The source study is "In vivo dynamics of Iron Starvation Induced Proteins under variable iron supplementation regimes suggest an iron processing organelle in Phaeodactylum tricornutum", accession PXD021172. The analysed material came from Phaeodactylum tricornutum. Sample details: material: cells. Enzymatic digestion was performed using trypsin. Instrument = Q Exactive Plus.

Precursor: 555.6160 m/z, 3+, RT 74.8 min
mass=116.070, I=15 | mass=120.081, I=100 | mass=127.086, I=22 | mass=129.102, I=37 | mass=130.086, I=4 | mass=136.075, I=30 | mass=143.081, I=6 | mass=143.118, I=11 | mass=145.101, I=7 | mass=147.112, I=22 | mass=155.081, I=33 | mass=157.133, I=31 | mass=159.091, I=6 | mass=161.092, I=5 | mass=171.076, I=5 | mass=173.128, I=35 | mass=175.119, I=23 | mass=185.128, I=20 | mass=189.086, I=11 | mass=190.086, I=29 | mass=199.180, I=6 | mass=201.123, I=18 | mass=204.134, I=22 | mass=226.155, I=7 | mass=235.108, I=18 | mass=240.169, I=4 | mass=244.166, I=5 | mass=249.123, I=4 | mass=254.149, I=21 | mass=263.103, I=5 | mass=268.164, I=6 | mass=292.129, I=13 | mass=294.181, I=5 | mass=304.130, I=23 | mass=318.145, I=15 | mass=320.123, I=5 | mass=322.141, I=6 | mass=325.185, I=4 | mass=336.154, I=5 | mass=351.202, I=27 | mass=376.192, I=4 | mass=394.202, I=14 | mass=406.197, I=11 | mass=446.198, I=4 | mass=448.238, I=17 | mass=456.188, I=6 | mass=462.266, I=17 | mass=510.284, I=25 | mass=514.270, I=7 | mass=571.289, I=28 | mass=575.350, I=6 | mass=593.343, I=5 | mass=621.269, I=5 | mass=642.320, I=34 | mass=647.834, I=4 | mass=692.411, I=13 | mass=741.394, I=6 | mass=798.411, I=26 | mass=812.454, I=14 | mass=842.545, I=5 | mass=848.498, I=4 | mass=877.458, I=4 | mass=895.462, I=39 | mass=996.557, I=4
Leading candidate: STFSSFLPGVAGYFGK (confidence 99%)
PTMs: none; Chemical formula: C80H113N17O22; Theoretical neutral mass: 1663.8246 Da; Cleavages seen: 11 of 15; Taxon: Phaeodactylum tricornutum; Measured neutral mass: 1663.826 Da; Order not shown by the fragments: S1-T2, S4-L7
Assignments:
120.081 immonium F
127.086 int. PG-CO
129.102 y1-H2O
130.086 y1-NH3
136.075 immonium Y
147.112 y1
155.081 int. PG
161.092 a2
171.076 b2-H2O
189.086 b2
204.134 y2
235.108 int. FS
249.123 y4-NH3²⁺
254.149 int. PGV
268.164 int. LPG
292.129 int. AGY
304.130 int. FSS-H2O
318.145 b3-H2O
322.141 int. FSS
325.185 int. PGVA
336.154 b3
351.202 y3
448.238 y9²⁺
514.270 y4
571.289 y5
642.320 y6
741.394 y7
798.411 y8
895.462 y9